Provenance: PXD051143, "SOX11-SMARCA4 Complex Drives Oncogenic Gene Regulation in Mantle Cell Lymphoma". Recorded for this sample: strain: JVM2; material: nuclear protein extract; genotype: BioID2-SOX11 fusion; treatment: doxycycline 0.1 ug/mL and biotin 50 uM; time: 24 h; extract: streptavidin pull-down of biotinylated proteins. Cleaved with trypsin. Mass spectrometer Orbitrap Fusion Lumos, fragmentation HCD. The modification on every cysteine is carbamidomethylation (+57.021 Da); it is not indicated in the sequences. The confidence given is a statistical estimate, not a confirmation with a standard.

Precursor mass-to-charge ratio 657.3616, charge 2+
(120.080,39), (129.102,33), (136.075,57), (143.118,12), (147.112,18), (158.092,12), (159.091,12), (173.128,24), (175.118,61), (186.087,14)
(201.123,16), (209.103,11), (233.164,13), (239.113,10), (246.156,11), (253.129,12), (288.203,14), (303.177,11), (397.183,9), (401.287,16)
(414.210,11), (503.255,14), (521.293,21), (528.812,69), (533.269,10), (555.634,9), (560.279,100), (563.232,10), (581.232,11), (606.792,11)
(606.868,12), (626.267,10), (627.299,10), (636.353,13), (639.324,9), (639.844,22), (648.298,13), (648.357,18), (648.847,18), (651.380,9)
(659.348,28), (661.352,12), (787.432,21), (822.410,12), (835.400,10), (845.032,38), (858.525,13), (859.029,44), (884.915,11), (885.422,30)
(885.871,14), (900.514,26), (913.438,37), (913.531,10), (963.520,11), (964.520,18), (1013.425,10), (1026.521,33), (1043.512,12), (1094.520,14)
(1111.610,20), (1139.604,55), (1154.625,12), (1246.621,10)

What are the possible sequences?
AADRLEQELLR 99%

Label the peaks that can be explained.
{"158.092": "y1-NH3", "175.118": "y1", "288.203": "y2", "397.183": "b4-NH3", "401.287": "y3", "414.210": "b4", "528.812": "y8(2+)", "648.357": "prec-H2O(2+)", "648.847": "prec-NH3(2+)", "787.432": "y6", "900.514": "y7", "913.438": "b8", "1026.521": "b9", "1111.610": "a10", "1139.604": "b10", "1154.625": "y9-NH3"}

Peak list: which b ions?
b4, b8, b9 and b10.

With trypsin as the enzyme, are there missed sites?
1 found, after R4.